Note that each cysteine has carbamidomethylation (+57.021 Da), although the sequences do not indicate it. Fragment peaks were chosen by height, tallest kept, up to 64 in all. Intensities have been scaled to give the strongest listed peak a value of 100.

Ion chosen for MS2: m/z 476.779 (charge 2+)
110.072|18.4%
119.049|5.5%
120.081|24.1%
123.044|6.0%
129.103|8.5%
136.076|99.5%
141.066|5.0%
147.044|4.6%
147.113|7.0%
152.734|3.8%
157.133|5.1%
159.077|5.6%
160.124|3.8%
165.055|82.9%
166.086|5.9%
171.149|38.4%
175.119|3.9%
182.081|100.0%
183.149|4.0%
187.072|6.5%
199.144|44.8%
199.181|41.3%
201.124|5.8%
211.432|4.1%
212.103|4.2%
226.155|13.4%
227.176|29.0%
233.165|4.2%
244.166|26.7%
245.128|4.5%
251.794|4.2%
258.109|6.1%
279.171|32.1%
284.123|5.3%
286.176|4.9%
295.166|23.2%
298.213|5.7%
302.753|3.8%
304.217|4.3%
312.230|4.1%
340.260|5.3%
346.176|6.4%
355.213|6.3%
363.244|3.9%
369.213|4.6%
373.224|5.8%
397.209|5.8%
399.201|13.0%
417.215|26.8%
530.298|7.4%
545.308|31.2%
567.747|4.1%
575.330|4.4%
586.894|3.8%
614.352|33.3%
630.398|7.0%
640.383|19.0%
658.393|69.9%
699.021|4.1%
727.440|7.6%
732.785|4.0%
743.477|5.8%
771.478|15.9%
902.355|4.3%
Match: KPFTAILY - 0.98
Modified residues: none | Elemental formula: C48H73N9O11 | Matched intensity: 54% | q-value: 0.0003 | Organism: Homo sapiens
Peak annotations:
110.072|18.4% ?
119.049|5.5% ?
120.081|24.1% imm F
123.044|6.0% ?
129.103|8.5% ?
136.076|99.5% imm Y
141.066|5.0% ?
147.044|4.6% ?
147.113|7.0% ?
152.734|3.8% ?
157.133|5.1% ?
159.077|5.6% ?
160.124|3.8% ?
165.055|82.9% ?
166.086|5.9% ?
171.149|38.4% ?
175.119|3.9% ?
182.081|100.0% y1
183.149|4.0% ?
187.072|6.5% ?
199.144|44.8% ?
199.181|41.3% int. IL-CO
201.124|5.8% ?
211.432|4.1% ?
212.103|4.2% ?
226.155|13.4% b2
227.176|29.0% int. IL
233.165|4.2% ?
244.166|26.7% ?
245.128|4.5% int. PF
251.794|4.2% ?
258.109|6.1% ?
279.171|32.1% ?
284.123|5.3% ?
286.176|4.9% int. TAI
295.166|23.2% y2
298.213|5.7% int. AIL
302.753|3.8% ?
304.217|4.3% ?
312.230|4.1% ?
340.260|5.3% ?
346.176|6.4% int. PFT
355.213|6.3% b3-H2O
363.244|3.9% ?
369.213|4.6% ?
373.224|5.8% b3
397.209|5.8% ?
399.201|13.0% ?
417.215|26.8% int. PFTA
530.298|7.4% int. PFTAI
545.308|31.2% b5
567.747|4.1% ?
575.330|4.4% ?
586.894|3.8% ?
614.352|33.3% ?
630.398|7.0% a6
640.383|19.0% b6-H2O
658.393|69.9% b6
699.021|4.1% ?
727.440|7.6% ?
732.785|4.0% ?
743.477|5.8% a7
771.478|15.9% b7
902.355|4.3% ?

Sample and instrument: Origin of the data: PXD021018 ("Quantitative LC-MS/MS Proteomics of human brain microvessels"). The sample was taken from Homo sapiens. Sample details: material: brain microvessels; extract: tryptic peptides (FASP). The proteins had been digested by trypsin. The fragmentation method was HCD, and the measurements were made on Q Exactive HF.